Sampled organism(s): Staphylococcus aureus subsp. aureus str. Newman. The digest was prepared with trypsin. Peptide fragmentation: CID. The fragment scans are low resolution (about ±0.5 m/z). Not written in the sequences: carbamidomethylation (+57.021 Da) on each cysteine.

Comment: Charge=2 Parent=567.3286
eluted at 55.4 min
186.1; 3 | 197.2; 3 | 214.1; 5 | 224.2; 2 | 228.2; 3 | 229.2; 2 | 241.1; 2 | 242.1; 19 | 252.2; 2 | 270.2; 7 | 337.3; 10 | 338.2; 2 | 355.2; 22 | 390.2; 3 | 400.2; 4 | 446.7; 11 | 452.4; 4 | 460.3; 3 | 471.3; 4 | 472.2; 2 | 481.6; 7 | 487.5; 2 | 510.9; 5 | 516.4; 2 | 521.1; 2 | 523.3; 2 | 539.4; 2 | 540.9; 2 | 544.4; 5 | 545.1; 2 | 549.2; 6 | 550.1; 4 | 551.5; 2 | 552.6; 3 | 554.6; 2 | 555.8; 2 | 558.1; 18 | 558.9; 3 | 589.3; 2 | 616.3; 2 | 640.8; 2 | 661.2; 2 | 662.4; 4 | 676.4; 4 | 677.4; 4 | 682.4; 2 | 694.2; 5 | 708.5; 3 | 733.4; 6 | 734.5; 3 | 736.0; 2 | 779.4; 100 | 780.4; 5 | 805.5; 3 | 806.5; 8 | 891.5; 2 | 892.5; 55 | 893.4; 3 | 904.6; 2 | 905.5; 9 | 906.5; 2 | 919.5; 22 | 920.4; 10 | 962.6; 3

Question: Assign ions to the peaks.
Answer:
682.4,y5
779.4,y6
390.2,y6++
892.5,y7
446.7,y7++
510.9,y8++
242.1,b2
355.2,b3
452.4,b4
337.3,b3-H2O
214.1,a2
558.1,parent-H2O++
780.4,y6 iso1
893.4,y7 iso1

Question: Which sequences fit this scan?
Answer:
1) LKLPMNYVR	very high, 99%

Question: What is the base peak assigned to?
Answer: m/z 779.4 is labelled y6, which refers to the last 6 residues (PMNYVR), charge 1+.

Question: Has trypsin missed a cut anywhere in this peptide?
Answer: Yes, 1: after K2.